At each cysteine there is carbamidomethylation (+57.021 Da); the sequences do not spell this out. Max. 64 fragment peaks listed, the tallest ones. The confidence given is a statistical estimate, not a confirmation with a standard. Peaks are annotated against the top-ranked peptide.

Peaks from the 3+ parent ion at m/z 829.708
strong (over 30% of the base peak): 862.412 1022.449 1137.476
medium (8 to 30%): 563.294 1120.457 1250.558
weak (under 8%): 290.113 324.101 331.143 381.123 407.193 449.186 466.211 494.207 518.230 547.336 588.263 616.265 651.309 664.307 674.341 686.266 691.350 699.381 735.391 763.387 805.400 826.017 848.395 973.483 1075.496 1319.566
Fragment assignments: y4 407.19; y5 563.29; y6 691.35; y7 805.40; y8 862.41; y9 1022.45; y10 1137.48; y11 1250.56; b2 324.10; b3 381.12; b4 494.21; b6 664.31; b7 763.39; y10-NH3 1120.46; a4 466.21; a7 735.39; int. CGI 331.14
Possible peptides: {"YCGILGVSTGDNLDCGNQRPFGS": "secure"}
Modified residues: only the fixed ones
Theoretical neutral mass: 2486.0955 Da
Share of listed intensity explained: 87%

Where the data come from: enzyme=trypsin. These spectra were measured on Q Exactive.